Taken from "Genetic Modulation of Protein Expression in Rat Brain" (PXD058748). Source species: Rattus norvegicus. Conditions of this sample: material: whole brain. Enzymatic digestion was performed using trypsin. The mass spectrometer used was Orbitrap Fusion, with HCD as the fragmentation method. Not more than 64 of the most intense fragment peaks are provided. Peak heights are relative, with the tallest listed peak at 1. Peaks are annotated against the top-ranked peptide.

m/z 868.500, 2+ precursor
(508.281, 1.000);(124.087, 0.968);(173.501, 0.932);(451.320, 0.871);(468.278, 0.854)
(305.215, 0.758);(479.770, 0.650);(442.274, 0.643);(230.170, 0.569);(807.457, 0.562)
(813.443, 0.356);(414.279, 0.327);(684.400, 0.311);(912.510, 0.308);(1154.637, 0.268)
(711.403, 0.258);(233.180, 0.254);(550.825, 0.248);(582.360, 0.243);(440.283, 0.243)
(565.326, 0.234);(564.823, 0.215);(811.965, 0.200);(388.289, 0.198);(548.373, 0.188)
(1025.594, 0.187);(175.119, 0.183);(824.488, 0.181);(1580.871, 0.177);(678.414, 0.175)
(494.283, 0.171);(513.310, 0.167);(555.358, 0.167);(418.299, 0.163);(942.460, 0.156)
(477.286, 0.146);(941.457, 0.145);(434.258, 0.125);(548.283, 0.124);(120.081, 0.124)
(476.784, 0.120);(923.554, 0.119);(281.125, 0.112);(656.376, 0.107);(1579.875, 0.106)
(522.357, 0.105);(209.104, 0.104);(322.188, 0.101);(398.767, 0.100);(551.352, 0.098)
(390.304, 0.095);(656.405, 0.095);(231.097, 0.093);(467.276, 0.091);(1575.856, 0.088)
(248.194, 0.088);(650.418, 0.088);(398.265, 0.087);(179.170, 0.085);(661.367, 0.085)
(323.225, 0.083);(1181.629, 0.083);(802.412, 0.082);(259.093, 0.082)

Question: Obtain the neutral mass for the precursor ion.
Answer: The expression (m/z − 1.00728) × 2 evaluates to 1734.985 Da.

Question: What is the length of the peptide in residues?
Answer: Number of residues: 9.

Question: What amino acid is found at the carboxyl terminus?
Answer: Lysine [K].

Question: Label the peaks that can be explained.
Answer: y1 +K(+304.21) (451.320), y2 +M (582.360), y3 +E (711.403), y4 +L (824.488), y5 +V (923.554), b1 +(+304.21)-H (442.274), b2 +L (555.358), b3 +E (684.400), b4 +E (813.443), b5 +V (912.510), b6 +L (1025.594), b7 +E (1154.637), y4-NH3 (807.457), a1 (414.279), a3 (656.405), tag ion (305.215)

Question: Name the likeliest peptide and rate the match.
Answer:
#1 (+304.21)-HLEEVLEMK(+304.21) (0.99)

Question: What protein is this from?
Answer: ELKS/Rab6-interacting/CAST family member 1 (Erc1, Q811U3), residues 851 to 859.

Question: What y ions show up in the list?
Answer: y1, y2, y3, y4 and y5.

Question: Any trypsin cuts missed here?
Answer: The peptide contains none.